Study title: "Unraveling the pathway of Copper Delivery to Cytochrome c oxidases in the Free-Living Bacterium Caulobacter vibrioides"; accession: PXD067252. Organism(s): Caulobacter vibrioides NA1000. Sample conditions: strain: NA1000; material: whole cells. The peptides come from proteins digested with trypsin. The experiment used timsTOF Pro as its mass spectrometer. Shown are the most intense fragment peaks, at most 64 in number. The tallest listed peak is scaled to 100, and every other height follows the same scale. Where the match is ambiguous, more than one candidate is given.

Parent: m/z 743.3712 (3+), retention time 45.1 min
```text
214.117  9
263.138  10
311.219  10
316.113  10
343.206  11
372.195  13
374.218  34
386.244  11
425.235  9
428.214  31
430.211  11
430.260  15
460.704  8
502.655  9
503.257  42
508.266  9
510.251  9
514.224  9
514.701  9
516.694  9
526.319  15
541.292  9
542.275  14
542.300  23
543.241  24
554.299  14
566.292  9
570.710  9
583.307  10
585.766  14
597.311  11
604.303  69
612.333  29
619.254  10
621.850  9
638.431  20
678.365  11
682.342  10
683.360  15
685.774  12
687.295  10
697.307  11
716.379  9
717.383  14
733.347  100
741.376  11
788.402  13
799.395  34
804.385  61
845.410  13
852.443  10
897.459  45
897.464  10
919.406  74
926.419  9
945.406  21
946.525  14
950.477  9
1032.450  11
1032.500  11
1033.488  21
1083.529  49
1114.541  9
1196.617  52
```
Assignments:
ion	m/z
y3 +AQR	374.218
y4 +E	503.257
y5 +T	604.303
y6 +E	733.347
y7 +A	804.385
y8 +D	919.406
y9 +I	1032.500
b5	541.292
b6 +A	612.333
b7 +E	741.376
b9 +GV	897.464
b11 +AD	1083.529
b12 +L	1196.617
int(DAE)	316.113
int(DLAQ)	428.214
Matches:
1) LDLAQAEGVADLIDAETEAQR: near certain
Modified residues: none | Molecular formula: C93H154N26O37 | Monoisotopic mass: 2227.0968 Da | Protein: tRNA modification GTPase MnmE (mnmE, B8GW34) | Location: 117-137 | Taxon: Caulobacter vibrioides | Precursor neutral mass: 2227.092 Da | Order not fixed by the main ion series: L1-Q5, G8-V9, A10-D11, A19-R21